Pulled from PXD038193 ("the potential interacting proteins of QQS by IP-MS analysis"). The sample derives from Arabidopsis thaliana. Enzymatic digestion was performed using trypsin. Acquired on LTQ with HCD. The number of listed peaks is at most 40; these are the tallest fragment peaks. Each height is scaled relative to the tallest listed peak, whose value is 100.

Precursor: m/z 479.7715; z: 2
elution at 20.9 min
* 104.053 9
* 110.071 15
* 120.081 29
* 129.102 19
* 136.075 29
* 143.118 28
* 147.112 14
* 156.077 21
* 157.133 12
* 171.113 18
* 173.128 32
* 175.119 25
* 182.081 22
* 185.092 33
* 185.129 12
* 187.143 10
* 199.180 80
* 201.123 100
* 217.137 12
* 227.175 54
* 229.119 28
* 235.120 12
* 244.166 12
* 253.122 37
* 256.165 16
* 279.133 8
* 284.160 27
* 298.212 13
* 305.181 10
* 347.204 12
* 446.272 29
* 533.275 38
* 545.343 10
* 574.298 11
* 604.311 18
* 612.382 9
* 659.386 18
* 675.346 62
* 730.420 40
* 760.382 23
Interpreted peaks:
- 175.119: y1
- 347.204: y3
- 446.272: y4
- 545.343: y5
- 659.386: y6
- 730.420: y7
- 229.119: b2
- 201.123: a2
Likeliest peptide: DIANVVATR
Estimated confidence: very high
Could also be: none in contention
Elemental formula: C40H71N13O14
Calculated mass: 957.5243 Da
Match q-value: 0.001
Precursor neutral mass: 957.528 Da
Order taken from the database: D1-I2, A7-T8